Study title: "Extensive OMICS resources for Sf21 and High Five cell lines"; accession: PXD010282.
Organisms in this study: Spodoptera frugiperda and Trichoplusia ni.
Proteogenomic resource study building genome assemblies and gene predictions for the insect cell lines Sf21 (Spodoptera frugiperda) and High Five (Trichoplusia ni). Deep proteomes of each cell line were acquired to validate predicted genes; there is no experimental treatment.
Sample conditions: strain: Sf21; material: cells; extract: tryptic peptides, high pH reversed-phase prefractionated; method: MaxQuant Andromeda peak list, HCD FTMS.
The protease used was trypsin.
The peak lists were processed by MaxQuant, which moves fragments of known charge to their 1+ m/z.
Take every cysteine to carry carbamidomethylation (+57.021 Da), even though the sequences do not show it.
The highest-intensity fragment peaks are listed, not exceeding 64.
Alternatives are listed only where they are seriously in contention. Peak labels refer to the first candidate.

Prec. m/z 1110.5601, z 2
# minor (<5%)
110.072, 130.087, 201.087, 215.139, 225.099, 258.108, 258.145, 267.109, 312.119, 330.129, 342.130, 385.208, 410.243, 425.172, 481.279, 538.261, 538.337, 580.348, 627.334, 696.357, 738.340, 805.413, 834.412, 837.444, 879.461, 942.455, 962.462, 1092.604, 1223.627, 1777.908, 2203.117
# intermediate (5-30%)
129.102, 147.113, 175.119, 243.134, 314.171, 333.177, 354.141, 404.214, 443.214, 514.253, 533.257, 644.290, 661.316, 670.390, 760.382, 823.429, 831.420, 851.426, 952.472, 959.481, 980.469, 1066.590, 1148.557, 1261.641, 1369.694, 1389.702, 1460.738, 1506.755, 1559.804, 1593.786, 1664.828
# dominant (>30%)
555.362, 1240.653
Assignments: y1 +K (147.113), y3 +GE (333.177), y4 +A (404.214), y5 +E (533.257), y6 +Q (661.316), y7 +V (760.382), y8 +A (831.420), y9 +Q (959.481), y12 +PAI (1240.653), y13 +E (1369.694), y14 +H (1506.755), y15 +S (1593.786), y16 +A (1664.828), y17 +L (1777.908), b2 +LE (243.134), b3 +A (314.171), b4 +E (443.214), b6 +LA (627.334), b8 +SH (851.426), b9 +E (980.469), b11 +PA (1148.557), b12 +I (1261.641), b13 +Q (1389.702), b14 +A (1460.738), b15 +V (1559.804), y1-H2O (129.102), y1-NH3 (130.087), y2-H2O (258.145), y6-NH3 (644.290), y9-NH3 (942.455), y12-NH3 (1223.627), b7-H2O (696.357), b9-H2O (962.462), a2 (215.139), a8 (823.429), a9 (952.472), int. EA (201.087), int. SH (225.099), int. QE (258.108), int. HE (267.109), int. EAE-H2O (312.119), int. EAE (330.129), int. SHE (354.141), int. AELA (385.208), int. PAIQA (481.279), int. PAIQAV (580.348), H immonium (110.072)
Top hit: LEAELASHEPAIQAVQEAGEK (99%)
Modifications: none
Monoisotopic mass: 2219.1070 Da
Mass error: -0.6 ppm
Explained intensity: 68%
Cleavages seen: 17 of 20
Neutral mass: 2219.106 Da
Order not fixed by the main ion series: L1-E2, P10-A11, G19-E20